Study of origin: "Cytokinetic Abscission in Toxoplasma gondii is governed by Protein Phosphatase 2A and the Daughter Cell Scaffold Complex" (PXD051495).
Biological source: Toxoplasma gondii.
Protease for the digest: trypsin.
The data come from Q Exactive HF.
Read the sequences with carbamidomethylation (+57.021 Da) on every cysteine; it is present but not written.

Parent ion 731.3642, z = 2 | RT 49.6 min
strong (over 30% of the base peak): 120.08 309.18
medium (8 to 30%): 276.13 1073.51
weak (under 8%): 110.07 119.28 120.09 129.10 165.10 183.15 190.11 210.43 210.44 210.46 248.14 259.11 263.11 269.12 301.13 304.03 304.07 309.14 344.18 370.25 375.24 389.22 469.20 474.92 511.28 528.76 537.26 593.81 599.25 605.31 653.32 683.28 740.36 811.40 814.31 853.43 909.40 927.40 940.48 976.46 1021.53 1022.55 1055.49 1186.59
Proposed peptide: FQLPGNAEEESIK, probability 90%
PTMs: none; Molecular formula: C64H100N16O23; Calculated mass: 1460.7147 Da; Error: -0.6 ppm; Matched intensity: 41%; Precursor neutral mass: 1460.714 Da; Order taken from the database: F1-Q2, G5-E8, E9-K13
What each peak is: {"120.08": "immonium F", "129.10": "y1-H2O", "248.14": "a2", "259.11": "b2-NH3", "269.12": "internal-PGN", "276.13": "b2", "389.22": "b3", "469.20": "internal-PGNAE", "537.26": "y10++", "593.81": "y11++", "605.31": "y5", "976.46": "y9", "1055.49": "y10-H2O", "1073.51": "y10", "1186.59": "y11"}